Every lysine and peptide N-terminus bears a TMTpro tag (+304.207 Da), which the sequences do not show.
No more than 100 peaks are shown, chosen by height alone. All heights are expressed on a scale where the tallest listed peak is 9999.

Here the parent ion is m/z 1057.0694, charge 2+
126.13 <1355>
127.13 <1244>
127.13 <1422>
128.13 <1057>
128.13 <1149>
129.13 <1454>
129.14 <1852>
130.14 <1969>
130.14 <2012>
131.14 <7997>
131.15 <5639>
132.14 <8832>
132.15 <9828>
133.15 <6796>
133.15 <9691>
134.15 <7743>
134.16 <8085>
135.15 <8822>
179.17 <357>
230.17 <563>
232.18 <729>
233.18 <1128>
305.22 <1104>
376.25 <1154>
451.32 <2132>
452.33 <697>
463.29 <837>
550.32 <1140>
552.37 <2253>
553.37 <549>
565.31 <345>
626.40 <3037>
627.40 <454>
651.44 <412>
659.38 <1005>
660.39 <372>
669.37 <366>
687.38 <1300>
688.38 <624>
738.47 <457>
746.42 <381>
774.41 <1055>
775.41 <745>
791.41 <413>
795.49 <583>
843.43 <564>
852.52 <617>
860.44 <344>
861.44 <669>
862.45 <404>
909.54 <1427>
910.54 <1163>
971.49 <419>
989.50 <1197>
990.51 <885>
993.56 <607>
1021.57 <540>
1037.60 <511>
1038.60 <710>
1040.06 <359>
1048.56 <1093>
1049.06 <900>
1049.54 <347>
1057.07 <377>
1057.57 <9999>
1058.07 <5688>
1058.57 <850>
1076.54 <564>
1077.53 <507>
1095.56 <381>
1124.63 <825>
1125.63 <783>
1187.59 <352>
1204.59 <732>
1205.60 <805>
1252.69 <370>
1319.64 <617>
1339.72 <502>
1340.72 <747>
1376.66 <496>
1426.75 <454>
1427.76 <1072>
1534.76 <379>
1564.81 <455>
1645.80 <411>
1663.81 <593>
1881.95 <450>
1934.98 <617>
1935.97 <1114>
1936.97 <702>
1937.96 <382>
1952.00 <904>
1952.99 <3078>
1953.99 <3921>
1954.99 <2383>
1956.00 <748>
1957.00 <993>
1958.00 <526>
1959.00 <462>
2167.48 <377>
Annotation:
451.32,y1 +K
552.37,y2 +T
651.44,y3 +V
738.47,y4 +S
795.49,y5 +G
852.52,y6 +G
909.54,y7 +G
1037.60,y8 +Q
1124.63,y9 +S
1252.69,y10 +Q
1339.72,y11 +S
1426.75,y12 +S
376.25,b1 +A
463.29,b2 +S
550.32,b3 +S
687.38,b4 +H
774.41,b5 +S
861.44,b6 +S
989.50,b7 +Q
1076.54,b8 +S
1204.59,b9 +Q
860.44,y15-H2O++
669.37,b4-H2O
843.43,b6-H2O
971.49,b7-H2O
1645.80,b15-NH3
659.38,a4
746.42,a5
1048.56,precursor-NH3++
1057.07,precursor++
305.22,intact tag
126.13,reporter
127.13,reporter
127.13,reporter
128.13,reporter
128.13,reporter
129.13,reporter
129.14,reporter
130.14,reporter
130.14,reporter
131.14,reporter
131.15,reporter
132.14,reporter
132.15,reporter
133.15,reporter
133.15,reporter
134.15,reporter
134.16,reporter
135.15,reporter
452.33,y1 13C
553.37,y2 13C
660.39,a4 13C
688.38,b4 13C
775.41,b5 13C
862.45,b6 13C
910.54,y7 13C
990.51,b7 13C
1049.06,precursor-NH3++ 13C
1077.53,b8 13C
1125.63,y9 13C
1205.60,b9 13C
1340.72,y11 13C
Proposed sequence: ASSHSSQSQGGGSVTK - 0.99
PTMs: only the fixed ones
Formula: C74[13C]14H147N23[15N]4O32
Calculated monoisotopic mass: 2112.1057 Da
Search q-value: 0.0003
From protein: Prelamin-A/C (Lmna, P48678)
Protein's organism: Mus musculus

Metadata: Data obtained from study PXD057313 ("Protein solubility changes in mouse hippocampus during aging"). The sample was taken from Mus musculus. Sample conditions: run type: fraction series; material: hippocampus; fraction: 40. Proteins were cut into peptides with trypsin. Instrument = Orbitrap Exploris 480; fragmentation = HCD.